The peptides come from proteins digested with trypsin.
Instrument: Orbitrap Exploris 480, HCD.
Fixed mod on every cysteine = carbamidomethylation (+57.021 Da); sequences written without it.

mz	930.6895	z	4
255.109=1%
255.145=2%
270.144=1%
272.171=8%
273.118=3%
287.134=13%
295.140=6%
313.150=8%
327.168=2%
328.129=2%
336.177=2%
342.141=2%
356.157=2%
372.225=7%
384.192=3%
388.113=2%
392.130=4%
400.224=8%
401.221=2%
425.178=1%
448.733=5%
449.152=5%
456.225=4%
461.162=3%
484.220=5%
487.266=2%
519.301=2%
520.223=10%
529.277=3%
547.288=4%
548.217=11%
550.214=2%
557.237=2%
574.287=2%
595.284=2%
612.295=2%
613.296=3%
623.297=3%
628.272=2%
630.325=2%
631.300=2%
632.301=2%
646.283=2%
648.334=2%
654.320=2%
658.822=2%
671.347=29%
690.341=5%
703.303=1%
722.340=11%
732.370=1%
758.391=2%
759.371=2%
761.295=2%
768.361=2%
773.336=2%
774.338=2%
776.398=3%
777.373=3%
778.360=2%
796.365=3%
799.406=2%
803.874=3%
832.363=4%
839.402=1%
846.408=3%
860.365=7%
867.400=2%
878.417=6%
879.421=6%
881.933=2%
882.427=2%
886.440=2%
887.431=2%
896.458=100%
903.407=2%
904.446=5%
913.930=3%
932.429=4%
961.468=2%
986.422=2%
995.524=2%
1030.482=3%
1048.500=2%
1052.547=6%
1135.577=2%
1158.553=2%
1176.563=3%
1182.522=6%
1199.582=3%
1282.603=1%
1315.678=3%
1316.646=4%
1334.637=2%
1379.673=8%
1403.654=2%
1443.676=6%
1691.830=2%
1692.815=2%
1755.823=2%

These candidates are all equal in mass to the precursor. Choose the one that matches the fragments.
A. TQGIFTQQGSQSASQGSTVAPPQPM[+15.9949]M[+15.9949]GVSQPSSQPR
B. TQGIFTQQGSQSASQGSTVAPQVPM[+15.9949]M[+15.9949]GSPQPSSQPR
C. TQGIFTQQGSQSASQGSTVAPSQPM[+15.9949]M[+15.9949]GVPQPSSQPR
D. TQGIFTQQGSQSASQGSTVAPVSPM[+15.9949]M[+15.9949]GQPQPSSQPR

It is C, TQGIFTQQGSQSASQGSTVAPSQPM[+15.9949]M[+15.9949]GVPQPSSQPR.

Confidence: very strong
Ions assigned:
mz,ion
896.458,y_8
671.347,y_6
287.134,b_3
548.217,int PM[+15.9949]M[+15.9949]GV
722.340,y_13^2
400.224,b_4
272.171,y_2
1379.673,y_13-64
313.150,int PSQ
372.225,a_4
1443.676,y_13
295.140,int PSQ-18
1052.547,y_10
878.417,y_16^2
690.341,y_13-64^2
448.733,y_8^2
449.152,int PM[+15.9949]M[+15.9949]G
904.446,b_8
547.288,b_5
392.130,int PM[+15.9949]M[+15.9949]
846.408,y_16-64^2
913.930,y_17^2
777.373,y_14-18^2
273.118,int QGS
776.398,b_7
529.277,b_5-18
1199.582,y_11
1176.563,b_11
648.334,b_6
882.427,y_17-64^2 iso1
1334.637,b_13
886.440,b_8-18
630.325,b_6-18
887.431,b_8-17
1755.823,y_16
995.524,y_9
574.287,y_5
336.177,y_6^2
799.406,y_7
1048.500,b_10
881.933,y_17-64^2
487.266,y_4
961.468,b_9
759.371,b_7-17
557.237,int PSQPM[+15.9949]
758.391,b_7-18
1403.654,b_14-18
654.320,y_6-17
255.145,y_2-17
1158.553,b_11-18
327.168,y_6-18^2
255.109,int QGS-18